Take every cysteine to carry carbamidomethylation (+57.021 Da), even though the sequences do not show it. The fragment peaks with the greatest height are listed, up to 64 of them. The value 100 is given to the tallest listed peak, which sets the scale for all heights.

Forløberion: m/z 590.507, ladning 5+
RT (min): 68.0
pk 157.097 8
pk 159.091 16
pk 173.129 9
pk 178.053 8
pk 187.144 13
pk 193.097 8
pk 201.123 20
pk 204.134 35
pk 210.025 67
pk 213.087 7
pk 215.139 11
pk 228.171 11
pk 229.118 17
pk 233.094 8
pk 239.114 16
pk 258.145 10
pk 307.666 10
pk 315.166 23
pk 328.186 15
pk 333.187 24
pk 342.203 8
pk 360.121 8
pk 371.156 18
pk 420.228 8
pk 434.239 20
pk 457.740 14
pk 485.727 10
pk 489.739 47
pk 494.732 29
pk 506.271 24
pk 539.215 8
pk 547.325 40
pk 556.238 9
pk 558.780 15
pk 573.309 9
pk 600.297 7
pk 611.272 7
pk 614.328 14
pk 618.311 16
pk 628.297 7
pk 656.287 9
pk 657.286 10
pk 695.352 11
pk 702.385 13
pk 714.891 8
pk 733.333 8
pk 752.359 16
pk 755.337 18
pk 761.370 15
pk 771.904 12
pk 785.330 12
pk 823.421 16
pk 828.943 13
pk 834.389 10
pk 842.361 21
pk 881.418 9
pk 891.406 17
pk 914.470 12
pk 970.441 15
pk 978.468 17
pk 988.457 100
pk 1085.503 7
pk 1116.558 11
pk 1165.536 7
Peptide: LTTHTDTYTMKIDLVVKPGTDEGVEGK
Match probability: 90%
Elemental formula: C128H210N32O45S
Intensity explained: 39%
Bond coverage: 10 of 26
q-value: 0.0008
Measured neutral mass: 2947.499 Da
Residues the ladder does not order: L1-T2, T3-I12, L14-V16, E22-E25, G26-K27
Matched peaks: 204.134 -> y2 | 618.311 -> y6 | 733.333 -> y7 | 834.389 -> y8 | 891.406 -> y9 | 988.457 -> y10 | 494.732 -> y10++ | 1116.558 -> y11 | 558.780 -> y11++ | 771.904 -> y15++ | 215.139 -> b2 | 761.370 -> b13++ | 315.166 -> y3-H2O | 600.297 -> y6-H2O | 970.441 -> y10-H2O | 485.727 -> y10-H2O++ | 752.359 -> b7-H2O | 187.144 -> a2 | 328.186 -> int. DLV | 342.203 -> int. IDL | 371.156 -> int. PGTD

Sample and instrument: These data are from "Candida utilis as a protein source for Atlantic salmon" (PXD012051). Material from Salmo salar was analysed. Sample details: material: blood plasma. Digestion was done with trypsin. MS/MS acquired on Q Exactive.